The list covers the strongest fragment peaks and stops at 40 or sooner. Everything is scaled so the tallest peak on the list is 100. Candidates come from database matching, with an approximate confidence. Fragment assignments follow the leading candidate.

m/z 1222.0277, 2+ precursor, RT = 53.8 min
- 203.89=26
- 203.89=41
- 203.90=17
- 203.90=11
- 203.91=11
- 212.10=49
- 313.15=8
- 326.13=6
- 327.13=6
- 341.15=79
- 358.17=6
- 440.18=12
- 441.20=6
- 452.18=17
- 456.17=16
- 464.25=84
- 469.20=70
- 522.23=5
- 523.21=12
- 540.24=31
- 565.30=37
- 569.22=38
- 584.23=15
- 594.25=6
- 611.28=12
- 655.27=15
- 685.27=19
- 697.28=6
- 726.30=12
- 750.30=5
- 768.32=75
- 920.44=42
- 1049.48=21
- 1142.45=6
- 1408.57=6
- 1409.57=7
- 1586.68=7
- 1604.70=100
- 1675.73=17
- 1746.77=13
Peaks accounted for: 464.25 is y4, 565.30 is y5 +T, 920.44 is y8 +PEE, 1049.48 is y9 +E, 1408.57 is y12 +EDD, 1604.70 is y14 +PV, 1675.73 is y15 +A, 1746.77 is y16 +A, 326.13 is b3 +[Acetyl]-ADP, 440.18 is b4 +N, 569.22 is b5 +E, 697.28 is b6 +Q, 768.32 is b7 +A, 1586.68 is y14-H2O, 750.30 is b7-H2O, 212.10 is internal PN, 327.13 is internal DPN, 341.15 is internal PNE, 441.20 is internal PVED, 456.17 is internal DPNE, 469.20 is internal PNEQ, 540.24 is internal PNEQA, 611.28 is internal PNEQAA, 685.27 is internal PVEDDE, 1409.57 is y12 iso1
Peptide candidates:
1. [Acetyl]-ADPNEQAAPVEDDEPEETPGYK [firm, 99%]
Monoisotopic mass: 2442.0347 Da
Precursor neutral mass: 2442.041 Da
Residues whose order the peaks leave open: A1-P3, P9-V10, E11-D13, P15-E17, P19-K22

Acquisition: Digest: trypsin. The instrument was Q Exactive.